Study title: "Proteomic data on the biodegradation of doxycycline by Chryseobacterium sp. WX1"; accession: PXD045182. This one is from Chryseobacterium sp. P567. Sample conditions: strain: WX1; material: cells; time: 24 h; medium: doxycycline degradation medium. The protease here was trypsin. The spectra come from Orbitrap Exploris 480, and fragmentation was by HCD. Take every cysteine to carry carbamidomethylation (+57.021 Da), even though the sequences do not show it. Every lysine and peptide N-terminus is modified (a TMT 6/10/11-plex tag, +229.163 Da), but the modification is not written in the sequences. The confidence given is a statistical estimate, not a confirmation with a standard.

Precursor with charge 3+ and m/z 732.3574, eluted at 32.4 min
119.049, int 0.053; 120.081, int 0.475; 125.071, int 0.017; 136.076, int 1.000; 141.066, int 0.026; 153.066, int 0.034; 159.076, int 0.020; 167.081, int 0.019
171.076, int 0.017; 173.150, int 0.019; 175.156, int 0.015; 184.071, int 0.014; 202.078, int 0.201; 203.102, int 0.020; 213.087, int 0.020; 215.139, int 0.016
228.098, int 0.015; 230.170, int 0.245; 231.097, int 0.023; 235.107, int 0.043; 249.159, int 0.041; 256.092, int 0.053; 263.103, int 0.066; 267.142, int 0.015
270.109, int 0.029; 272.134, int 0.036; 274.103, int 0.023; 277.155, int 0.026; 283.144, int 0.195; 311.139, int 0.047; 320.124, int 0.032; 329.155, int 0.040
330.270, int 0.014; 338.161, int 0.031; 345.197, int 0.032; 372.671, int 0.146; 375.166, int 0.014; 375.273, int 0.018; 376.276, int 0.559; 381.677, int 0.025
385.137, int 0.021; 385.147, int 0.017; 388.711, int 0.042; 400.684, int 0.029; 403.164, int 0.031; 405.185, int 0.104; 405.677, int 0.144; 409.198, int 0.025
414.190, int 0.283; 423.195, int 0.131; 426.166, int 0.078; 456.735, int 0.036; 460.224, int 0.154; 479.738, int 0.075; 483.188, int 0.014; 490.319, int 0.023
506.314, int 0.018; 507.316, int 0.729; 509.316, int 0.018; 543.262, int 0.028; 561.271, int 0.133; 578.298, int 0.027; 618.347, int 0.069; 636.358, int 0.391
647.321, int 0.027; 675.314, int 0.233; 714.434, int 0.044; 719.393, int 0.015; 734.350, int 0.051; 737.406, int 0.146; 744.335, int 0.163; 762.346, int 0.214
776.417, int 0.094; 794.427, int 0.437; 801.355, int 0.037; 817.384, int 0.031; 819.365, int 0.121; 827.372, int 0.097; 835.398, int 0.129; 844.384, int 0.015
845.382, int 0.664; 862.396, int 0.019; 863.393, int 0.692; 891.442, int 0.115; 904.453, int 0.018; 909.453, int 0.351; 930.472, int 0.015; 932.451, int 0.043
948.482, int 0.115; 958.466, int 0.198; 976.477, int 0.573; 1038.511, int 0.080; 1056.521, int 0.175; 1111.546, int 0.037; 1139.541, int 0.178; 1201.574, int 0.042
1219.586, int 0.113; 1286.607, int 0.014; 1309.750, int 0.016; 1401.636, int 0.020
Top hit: DDTNSTIYFDGTEMK [0.99]
Molecular formula: C89[13C]8H149N19[15N]2O34S
Calculated monoisotopic mass: 2194.0506 Da
Explained intensity: 81%
Cleavages seen: 14 of 14
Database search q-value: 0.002
Measured neutral mass: 2194.050 Da
Peak identities:
y1 +K 376.276
y2 +M 507.316
y3 +E 636.358
y4 +T 737.406
y5 +G 794.427
y6 +D 909.453
y7 +F 1056.521
y8 +Y 1219.586
b1 +D 345.197
b2 +D 460.224
b3 +T 561.271
b4 +N 675.314
b5 +S 762.346
b6 +T 863.393
b7 +I 976.477
b8 +Y 1139.541
b9 +F 1286.607
b10 +D 1401.636
y3-H2O 618.347
y4-H2O 719.393
y5-H2O 776.417
y5-H2O++ 388.711
y6-H2O 891.442
y7-H2O 1038.511
y8-H2O 1201.574
b3-H2O 543.262
b5-H2O 744.335
b6-H2O 845.382
b7-H2O 958.466
a4 647.321
a5 734.350
a6 835.398
a7 948.482
a8 1111.546
int GT-H2O 141.066
int GT 159.076
int TE-CO 203.102
int TE-H2O 213.087
int TI 215.139
int TE 231.097
int FD-CO 235.107
int IY-CO 249.159
int DGT-H2O 256.092
int FD 263.103
int DGT 274.103
int IY 277.155
int YF-CO 283.144
int YF 311.139
int FDG 320.124
int YFD 426.166
int YFDG 483.188
imm. F 120.081
imm. Y 136.076
intact tag 230.170